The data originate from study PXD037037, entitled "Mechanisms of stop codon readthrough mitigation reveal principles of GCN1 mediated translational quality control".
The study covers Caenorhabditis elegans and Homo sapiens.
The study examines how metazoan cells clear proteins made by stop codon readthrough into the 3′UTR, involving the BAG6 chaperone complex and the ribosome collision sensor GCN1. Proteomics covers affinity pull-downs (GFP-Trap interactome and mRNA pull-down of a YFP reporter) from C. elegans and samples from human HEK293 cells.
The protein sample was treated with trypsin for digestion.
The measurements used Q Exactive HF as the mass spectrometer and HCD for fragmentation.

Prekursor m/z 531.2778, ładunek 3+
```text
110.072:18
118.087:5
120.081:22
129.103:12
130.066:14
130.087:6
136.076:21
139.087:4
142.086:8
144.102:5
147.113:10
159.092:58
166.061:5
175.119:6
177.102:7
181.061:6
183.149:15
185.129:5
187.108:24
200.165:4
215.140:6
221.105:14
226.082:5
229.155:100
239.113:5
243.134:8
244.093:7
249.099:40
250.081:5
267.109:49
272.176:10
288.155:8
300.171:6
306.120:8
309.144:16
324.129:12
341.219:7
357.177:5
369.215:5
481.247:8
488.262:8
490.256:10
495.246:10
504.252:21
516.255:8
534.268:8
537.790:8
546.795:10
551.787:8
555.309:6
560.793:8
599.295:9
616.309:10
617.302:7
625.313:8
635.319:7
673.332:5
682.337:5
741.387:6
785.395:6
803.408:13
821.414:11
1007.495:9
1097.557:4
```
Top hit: EHGPLTK(+58.01)WIENPI
Certainty: 75%
Runners-up: none found
Observed mass: 1590.812 Da
Interpreted peaks:
```text
110.072:18 "imm. H"
118.087:5 "unknown"
120.081:22 "unknown"
129.103:12 "unknown"
130.066:14 "unknown"
130.087:6 "unknown"
136.076:21 "unknown"
139.087:4 "unknown"
142.086:8 "unknown"
144.102:5 "unknown"
147.113:10 "unknown"
159.092:58 "imm. W"
166.061:5 "unknown"
175.119:6 "unknown"
177.102:7 "unknown"
181.061:6 "unknown"
183.149:15 "unknown"
185.129:5 "unknown"
187.108:24 "unknown"
200.165:4 "unknown"
215.140:6 "int(LT)"
221.105:14 "unknown"
226.082:5 "int(EN-H2O)"
229.155:100 "y2"
239.113:5 "a2"
243.134:8 "int(IE)"
244.093:7 "int(EN)"
249.099:40 "b2-H2O"
250.081:5 "unknown"
267.109:49 "b2"
272.176:10 "int(WI-CO)"
288.155:8 "int(TK(+58.01))"
300.171:6 "int(WI)"
306.120:8 "b3-H2O"
309.144:16 "unknown"
324.129:12 "b3"
341.219:7 "unknown"
357.177:5 "int(IEN)"
369.215:5 "int(GPLT)"
481.247:8 "unknown"
488.262:8 "y12+++"
490.256:10 "unknown"
495.246:10 "b8-H2O++"
504.252:21 "b8++"
516.255:8 "b5-H2O"
534.268:8 "b5"
537.790:8 "unknown"
546.795:10 "unknown"
551.787:8 "b9-H2O++"
555.309:6 "unknown"
560.793:8 "b9++"
599.295:9 "unknown"
616.309:10 "b10-H2O++"
617.302:7 "b6-H2O"
625.313:8 "b10++"
635.319:7 "b6"
673.332:5 "b11-H2O++"
682.337:5 "b11++"
741.387:6 "unknown"
785.395:6 "unknown"
803.408:13 "b7-H2O"
821.414:11 "b7"
1007.495:9 "b8"
1097.557:4 "unknown"
```